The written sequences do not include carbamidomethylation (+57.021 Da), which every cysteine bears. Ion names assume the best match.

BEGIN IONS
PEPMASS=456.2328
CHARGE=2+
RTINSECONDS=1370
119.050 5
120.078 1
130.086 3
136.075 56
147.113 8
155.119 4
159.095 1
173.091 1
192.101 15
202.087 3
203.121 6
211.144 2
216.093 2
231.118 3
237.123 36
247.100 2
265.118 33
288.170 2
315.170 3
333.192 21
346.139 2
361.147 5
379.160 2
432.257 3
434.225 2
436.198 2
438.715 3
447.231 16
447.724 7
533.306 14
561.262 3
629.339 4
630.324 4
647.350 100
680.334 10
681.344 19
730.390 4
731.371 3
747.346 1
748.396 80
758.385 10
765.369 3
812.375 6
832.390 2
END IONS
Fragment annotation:
* 147.113 = y1
* 333.192 = y2
* 432.257 = y3
* 533.306 = y4
* 647.350 = y5
* 748.396 = y6
* 265.118 = b2
* 379.160 = b3
* 130.086 = y1-NH3
* 629.339 = y5-H2O
* 630.324 = y5-NH3
* 315.170 = y5-H2O++
* 730.390 = y6-H2O
* 731.371 = y6-NH3
* 361.147 = b3-H2O
* 561.262 = b5-H2O
* 747.346 = b6-H2O
* 237.123 = a2
* 447.231 = p-H2O++
* 447.724 = p-NH3++
* 136.075 = immonium Y
Leading candidate: YTNTVWK
Assignment confidence: secure, 99%
Molecular formula: C43H62N10O12 | Calculated monoisotopic mass: 910.4549 Da | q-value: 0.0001 | Observed mass: 910.451 Da | Order taken from the database: none

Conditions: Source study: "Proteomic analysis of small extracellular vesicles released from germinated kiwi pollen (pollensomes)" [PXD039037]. Sample from Actinidia chinensis. Conditions of this sample: material: extracellular vesicles from pollen; treatment: germinated pollen; medium: germination medium (10% sucrose, boric acid, calcium nitrate). Cleavage enzyme: trypsin. Source instrument: TripleTOF 6600.